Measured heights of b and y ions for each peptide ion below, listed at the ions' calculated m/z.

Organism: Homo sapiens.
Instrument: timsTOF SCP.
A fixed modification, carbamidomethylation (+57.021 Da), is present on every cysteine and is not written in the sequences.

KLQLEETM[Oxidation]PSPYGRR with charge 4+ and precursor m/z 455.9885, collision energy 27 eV
370.2449 726 b3
388.2415 687 y3
416.7249 788 y7 2+
495.2523 999 b8 2+
540.7664 617 y9 2+
741.4141 757 b6
842.4618 351 b7

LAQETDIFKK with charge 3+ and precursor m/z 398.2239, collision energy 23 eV
275.2078 279 y2
313.1870 999 b3
422.2762 662 y3
535.3602 685 y4
650.3872 732 y5
751.4349 697 y6
880.4775 871 y7

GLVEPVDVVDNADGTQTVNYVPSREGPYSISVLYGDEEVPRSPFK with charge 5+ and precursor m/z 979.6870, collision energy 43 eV
270.1812 538 b3
294.1812 789 y2
366.2136 839 y6 2+
391.2340 713 y3
399.2238 755 b4
480.2691 999 y8 2+
496.2766 300 b5
595.3450 566 b6
602.3038 678 y10 2+
634.3671 293 y5
710.3719 573 b7
712.3463 692 y12 2+
731.4199 475 y6
809.4404 503 b8
818.4225 405 y14 2+
908.5088 154 b9
959.5309 447 y8
1023.5357 370 b10
1260.6219 272 y11
1536.7693 454 y13

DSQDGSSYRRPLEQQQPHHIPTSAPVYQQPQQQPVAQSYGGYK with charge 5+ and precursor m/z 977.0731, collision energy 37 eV
367.1976 251 y3
424.2191 720 y4
535.2693 874 y10 2+
587.2824 470 y5
599.2986 513 y11 2+
663.3279 699 y12 2+
674.3144 600 y6
775.8835 999 y14 2+
802.3730 360 y7
839.9128 535 y15 2+
873.4101 819 y8
874.4033 480 b15 2+
903.9421 508 y16 2+
972.4785 497 y9
1069.5312 360 y10
1180.5599 218 b20 2+
1197.5898 611 y11
1325.6484 289 y12

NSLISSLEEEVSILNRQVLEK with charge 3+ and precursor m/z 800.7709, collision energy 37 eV
276.1554 517 y2
315.1663 999 b3
428.2504 526 b4
488.3079 229 y4
649.8932 443 y11 2+
843.4570 419 y14 2+
886.5105 356 y7
899.9991 819 y15 2+
943.5151 717 y16 2+
987.0311 443 y17 2+
1043.5731 575 y18 2+